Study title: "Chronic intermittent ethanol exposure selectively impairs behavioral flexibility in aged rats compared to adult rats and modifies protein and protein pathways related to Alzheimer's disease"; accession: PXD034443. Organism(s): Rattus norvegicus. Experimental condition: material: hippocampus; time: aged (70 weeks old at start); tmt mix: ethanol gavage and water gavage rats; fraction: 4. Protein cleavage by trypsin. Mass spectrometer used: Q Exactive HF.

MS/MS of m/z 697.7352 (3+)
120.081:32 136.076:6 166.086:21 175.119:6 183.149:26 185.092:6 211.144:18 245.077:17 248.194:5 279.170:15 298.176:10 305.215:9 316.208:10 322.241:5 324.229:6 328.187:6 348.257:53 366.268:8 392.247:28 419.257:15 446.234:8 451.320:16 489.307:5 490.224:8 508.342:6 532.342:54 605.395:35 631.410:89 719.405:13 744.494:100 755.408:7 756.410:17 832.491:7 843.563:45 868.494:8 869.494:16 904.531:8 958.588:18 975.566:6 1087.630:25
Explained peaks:
F immonium 120.08
y1 166.09
internal-PI-CO 183.15
internal-SP 185.09
internal-PI 211.14
internal-DE 245.08
y2 279.17
internal-LSP 298.18
whole tag 305.22
internal-PIL 324.23
internal-LVD 328.19
b1 419.26
y4 489.31
b2 532.34
b3 631.41
b4 744.49
b5 843.56
b6 958.59
b7 1087.63
Potential peptides:
1. (tmtpro)-NLVLVDELDSLSPILF (99%)
Matched intensity: 65%
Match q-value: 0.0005
Species: Rattus norvegicus
Measured neutral mass: 2090.184 Da
Peptide ends: one end was not made by the enzyme